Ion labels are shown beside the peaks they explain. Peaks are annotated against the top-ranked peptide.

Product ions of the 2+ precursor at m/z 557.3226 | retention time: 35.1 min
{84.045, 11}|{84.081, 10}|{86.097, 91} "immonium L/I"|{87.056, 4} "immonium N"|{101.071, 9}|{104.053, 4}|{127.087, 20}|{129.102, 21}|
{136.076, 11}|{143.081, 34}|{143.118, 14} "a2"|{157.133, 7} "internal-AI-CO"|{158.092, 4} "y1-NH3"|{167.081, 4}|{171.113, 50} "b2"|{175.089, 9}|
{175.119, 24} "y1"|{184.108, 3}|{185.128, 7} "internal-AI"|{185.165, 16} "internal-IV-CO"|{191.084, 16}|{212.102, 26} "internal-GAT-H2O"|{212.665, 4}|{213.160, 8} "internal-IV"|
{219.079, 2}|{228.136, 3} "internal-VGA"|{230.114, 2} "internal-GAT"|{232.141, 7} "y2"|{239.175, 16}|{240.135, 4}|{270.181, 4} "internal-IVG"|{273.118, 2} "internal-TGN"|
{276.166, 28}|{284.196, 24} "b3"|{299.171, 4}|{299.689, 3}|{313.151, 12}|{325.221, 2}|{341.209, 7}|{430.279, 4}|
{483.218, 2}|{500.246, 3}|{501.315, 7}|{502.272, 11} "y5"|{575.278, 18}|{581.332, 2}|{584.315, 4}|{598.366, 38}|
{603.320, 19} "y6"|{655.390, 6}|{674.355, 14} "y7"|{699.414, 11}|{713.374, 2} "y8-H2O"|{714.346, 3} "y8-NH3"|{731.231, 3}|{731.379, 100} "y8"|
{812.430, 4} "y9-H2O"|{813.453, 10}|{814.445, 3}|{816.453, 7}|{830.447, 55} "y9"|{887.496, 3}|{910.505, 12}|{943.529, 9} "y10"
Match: VAIVGATGNVGR
Chance of being right: 99%
Also possible: none
Modifications: none; Formula: C47H84N16O15; Mass error: +0.4 ppm; Bonds covered: 8 of 11; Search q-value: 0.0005

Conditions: Taxon: Hyphomicrobium sp. MC8b. The sample: strain: MC8b; material: cells; medium: mineral minimal medium; time: exponential phase; genome: PRJEB40967. The sample was digested using trypsin. Tandem mass spectra were obtained on Q Exactive HF.